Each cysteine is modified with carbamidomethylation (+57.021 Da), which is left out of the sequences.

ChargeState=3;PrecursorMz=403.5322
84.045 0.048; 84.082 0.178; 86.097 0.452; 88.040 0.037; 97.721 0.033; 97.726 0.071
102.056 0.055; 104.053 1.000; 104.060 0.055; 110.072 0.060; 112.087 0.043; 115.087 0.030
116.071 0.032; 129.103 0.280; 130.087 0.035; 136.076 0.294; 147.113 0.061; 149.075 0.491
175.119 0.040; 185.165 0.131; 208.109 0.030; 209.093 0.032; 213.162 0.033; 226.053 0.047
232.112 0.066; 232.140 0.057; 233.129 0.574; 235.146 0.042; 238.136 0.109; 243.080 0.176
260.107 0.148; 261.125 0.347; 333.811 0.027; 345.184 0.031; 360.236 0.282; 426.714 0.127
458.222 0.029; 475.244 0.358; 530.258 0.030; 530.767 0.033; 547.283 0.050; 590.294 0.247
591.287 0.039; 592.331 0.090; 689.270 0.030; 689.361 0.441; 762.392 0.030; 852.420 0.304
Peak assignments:
m/z 175.119: y1
m/z 232.140: y2
m/z 360.236: y3
m/z 238.136: y4++
m/z 590.294: y5
m/z 689.361: y6
m/z 345.184: y6++
m/z 852.420: y7
m/z 426.714: y7++
m/z 475.244: y8++
m/z 260.107: b2
m/z 530.258: y9-H2O++
m/z 530.767: y9-NH3++
m/z 243.080: b2-NH3
m/z 232.112: a2
m/z 233.129: int PY-CO
m/z 261.125: int PY
m/z 84.045: imm(Q-NH3)
m/z 84.082: imm(K-NH3)
m/z 88.040: imm(D)
m/z 104.053: imm(M)
m/z 112.087: imm(R-NH3)
m/z 136.076: imm(Y)
Matches:
- MQPYVDDKGR: very high
Modified residues: none
Mass error: +7.6 ppm
Intensity explained: 69%
Bond coverage: 8 of 9
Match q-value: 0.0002
Protein: EF-hand domain-containing protein (NEMVEDRAFT_v1g153193, A8DV03)
Location: 373-382
Species: Nematostella vectensis
Precursor neutral mass: 1207.575 Da
Stretches of unproven order: M1-Q2

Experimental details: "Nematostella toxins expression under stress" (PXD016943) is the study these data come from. Taxon: Nematostella vectensis. Experimental condition: material: whole polyps (3 females pooled); strain: North Carolina population; treatment: control (20 °C, normal conditions). The proteins had been digested by trypsin. The instrument in this experiment was Q Exactive; ions were fragmented by HCD.